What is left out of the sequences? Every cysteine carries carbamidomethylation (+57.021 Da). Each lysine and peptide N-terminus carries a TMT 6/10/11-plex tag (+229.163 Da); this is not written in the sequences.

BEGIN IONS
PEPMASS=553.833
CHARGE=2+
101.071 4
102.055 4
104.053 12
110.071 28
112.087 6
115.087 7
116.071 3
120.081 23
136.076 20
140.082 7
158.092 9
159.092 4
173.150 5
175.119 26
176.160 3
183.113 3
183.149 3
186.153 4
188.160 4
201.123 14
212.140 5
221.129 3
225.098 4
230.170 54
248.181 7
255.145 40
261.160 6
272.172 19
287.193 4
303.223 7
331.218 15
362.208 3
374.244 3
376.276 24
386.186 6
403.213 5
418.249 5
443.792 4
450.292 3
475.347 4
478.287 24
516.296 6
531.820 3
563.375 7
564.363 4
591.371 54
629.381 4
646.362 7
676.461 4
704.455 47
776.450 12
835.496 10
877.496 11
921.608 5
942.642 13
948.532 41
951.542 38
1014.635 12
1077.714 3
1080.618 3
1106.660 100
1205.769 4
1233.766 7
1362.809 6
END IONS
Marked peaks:
  175.12 y1+ +R
  272.17 y2+ +P
  403.21 y3+ +M
  516.30 y4+ +L
  629.38 y5+ +L
  776.45 y6+ +F
  331.22 b1+ +T
  478.29 b2+ +F
  591.37 b3+ +L
  704.46 b4+ +L
  835.50 b5+ +M
  158.09 y1-NH3+
  255.15 y2-NH3+
  386.19 y3-NH3+
  303.22 a1+
  450.29 a2+
  563.38 a3+
  676.46 a4+
  1106.66 p+
  374.24 int(FLL)
  104.05 imm(M)
  112.09 imm(R-NH3)
  120.08 imm(F)
  230.17 whole tag
Proposed sequence: TFLLMPR
Estimated confidence: confident, 99%
Formula: C49[13C]4H88N11[15N]O11S
Calculated mass: 1105.6521 Da
Intensity explained: 59%
Bonds covered: 6 of 6
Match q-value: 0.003
Protein match: Equilibrative nucleobase transporter 1 (SLC43A3, Q8NBI5)
Position in protein: 204-210
Measured neutral mass: 1105.651 Da
Order not fixed by the main ion series: none

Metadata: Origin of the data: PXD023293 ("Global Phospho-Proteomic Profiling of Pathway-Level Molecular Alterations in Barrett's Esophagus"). Sample source (organism): Homo sapiens. Sample conditions: material: esophageal biopsy; multiplexed: Barrett's esophagus, paired adjacent normal and non-Barrett's control biopsies. Proteins were proteolysed with trypsin. Data were collected on Q Exactive HF-X. Fragments with a clear isotope pattern were recalculated as singly charged ions.